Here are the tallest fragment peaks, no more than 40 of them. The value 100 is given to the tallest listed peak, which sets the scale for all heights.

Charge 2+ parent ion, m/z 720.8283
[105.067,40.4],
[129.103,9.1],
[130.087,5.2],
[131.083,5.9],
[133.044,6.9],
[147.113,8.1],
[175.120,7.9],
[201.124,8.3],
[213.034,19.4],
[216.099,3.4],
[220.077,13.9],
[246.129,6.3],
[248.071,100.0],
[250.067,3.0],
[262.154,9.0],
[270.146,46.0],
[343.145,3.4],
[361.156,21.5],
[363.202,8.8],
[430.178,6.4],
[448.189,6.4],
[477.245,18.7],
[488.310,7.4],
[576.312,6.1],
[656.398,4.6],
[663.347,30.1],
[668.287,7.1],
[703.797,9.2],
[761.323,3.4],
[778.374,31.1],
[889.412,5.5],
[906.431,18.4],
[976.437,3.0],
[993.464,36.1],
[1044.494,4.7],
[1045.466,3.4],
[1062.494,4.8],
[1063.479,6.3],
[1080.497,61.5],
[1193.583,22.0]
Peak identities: {"175.120": "y1", "262.154": "y2", "363.202": "y3", "477.245": "y4", "576.312": "y5", "663.347": "y6", "778.374": "y7", "906.431": "y8", "993.464": "y9", "1080.497": "y10", "1193.583": "y11", "248.071": "b2", "361.156": "b3", "448.189": "b4", "889.412": "y8-NH3", "976.437": "y9-NH3", "1062.494": "y10-H2O", "1063.479": "y10-NH3", "343.145": "b3-H2O", "430.178": "b4-H2O", "220.077": "a2", "201.124": "internal LS", "216.099": "internal SQ", "133.044": "imm. C(cam)"}
ID: SC[Carbamidomethyl]LSSQDSVNTSR
ID confidence: 99%
Alternative assignments: none found
Elemental formula: C54H93N19O25S; Precursor mass error: +7.6 ppm; Bonds covered: 11 of 12; Protein: Cordon-bleu protein-like 1 (COBLL1, Q53SF7); Position in protein: 643-655; Species: Homo sapiens

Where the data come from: The specimen is from Homo sapiens. Sample conditions: method: Q Exactive, LC-MS/MS. Fragmentation technique: HCD.